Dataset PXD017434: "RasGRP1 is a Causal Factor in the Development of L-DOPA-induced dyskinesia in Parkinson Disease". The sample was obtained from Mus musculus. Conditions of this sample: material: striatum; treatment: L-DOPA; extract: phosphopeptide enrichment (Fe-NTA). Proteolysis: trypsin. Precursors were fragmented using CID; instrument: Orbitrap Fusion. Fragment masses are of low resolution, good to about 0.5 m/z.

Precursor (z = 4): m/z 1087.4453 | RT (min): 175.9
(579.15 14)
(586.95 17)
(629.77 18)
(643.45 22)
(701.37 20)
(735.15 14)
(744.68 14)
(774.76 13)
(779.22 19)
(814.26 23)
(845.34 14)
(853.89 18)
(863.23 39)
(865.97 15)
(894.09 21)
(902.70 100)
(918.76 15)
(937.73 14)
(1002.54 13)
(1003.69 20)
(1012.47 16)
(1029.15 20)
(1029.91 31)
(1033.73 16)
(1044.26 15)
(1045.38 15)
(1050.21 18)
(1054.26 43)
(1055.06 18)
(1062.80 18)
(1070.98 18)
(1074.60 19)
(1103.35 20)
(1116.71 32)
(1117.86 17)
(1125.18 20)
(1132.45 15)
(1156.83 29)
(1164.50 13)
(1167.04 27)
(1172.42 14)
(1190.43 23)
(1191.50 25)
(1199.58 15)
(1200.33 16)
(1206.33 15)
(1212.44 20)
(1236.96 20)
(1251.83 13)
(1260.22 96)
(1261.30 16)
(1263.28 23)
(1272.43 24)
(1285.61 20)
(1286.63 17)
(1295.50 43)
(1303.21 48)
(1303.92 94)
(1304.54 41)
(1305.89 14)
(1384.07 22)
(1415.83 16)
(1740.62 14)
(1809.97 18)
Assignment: [TMT6plex]-AASGITNQMSIDELS[Phospho]PC[Carbamidomethyl]EEEAPSS[Phospho]PAEDEHNQNGNLD isolated at M+1
Confidence: 25%
Alternative assignments: [TMT6plex]-AASGITNQMS[Phospho]IDELSPC[Carbamidomethyl]EEEAPSS[Phospho]PAEDEHNQNGNLD isolated at M+1 (prob. 10%); [TMT6plex]-AASGIT[Phospho]NQMSIDELSPC[Carbamidomethyl]EEEAPSS[Phospho]PAEDEHNQNGNLD isolated at M+1 (prob. 10%); [TMT6plex]-AAS[Phospho]GITNQMSIDELSPC[Carbamidomethyl]EEEAPSS[Phospho]PAEDEHNQNGNLD isolated at M+1 (prob. 10%)
Localization is not certain.
Interpreted peaks (top candidate): 902.70: y16++ | 1260.22: y22++ | 1272.43: b21++ | 1190.43: b10+ | 1103.35: b9+ | 1285.61: b11-H2O+ | 1062.80: parent-H3PO4++++ | 1286.63: b11-H2O+ 13C | 937.73: y17++ | 1172.42: b10-H2O+ or b19++ | 1002.54: y18++